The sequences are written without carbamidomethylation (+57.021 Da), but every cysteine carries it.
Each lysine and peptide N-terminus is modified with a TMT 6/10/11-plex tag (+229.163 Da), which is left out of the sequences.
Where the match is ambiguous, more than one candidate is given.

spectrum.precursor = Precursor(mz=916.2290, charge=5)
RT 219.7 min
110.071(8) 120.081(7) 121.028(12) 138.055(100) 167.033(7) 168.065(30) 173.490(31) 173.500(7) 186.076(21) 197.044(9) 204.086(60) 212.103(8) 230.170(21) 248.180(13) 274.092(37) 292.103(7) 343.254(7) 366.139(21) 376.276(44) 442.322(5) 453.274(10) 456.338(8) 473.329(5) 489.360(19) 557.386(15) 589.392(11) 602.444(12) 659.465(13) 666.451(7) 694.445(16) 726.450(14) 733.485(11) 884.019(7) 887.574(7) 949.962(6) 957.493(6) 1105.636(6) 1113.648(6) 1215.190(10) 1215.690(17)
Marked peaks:
376.276 → y1 +K
489.360 → y2 +I
602.444 → y3 +L
659.465 → y4 +G
887.574 → y6 +DI
442.322 → b2 +VI
589.392 → b3 +F
726.450 → b4 +H
138.055 → HexNAc fragment oxonium
168.065 → HexNAc-2H2O oxonium
186.076 → HexNAc-H2O oxonium
204.086 → HexNAc oxonium
366.139 → HexHexNAc oxonium
1113.648 → Y0++
1215.190 → Y1++
110.071 → H immonium
120.081 → F immonium
230.170 → whole tag
1215.690 → Y1++ isotope
Candidates:
#1 VIFHPDNSTVDIGLIK carrying about 2351 Da of N-glycan of unsettled composition | probable, 90%
Neutral mass: 4576.109 Da

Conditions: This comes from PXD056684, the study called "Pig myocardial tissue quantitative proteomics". The biological source of the sample is Sus scrofa domesticus. Recorded for this sample: strain: Large White; material: myocardial tissue. Digestion protease: trypsin. Mass spectrometer Orbitrap Fusion, fragmentation HCD.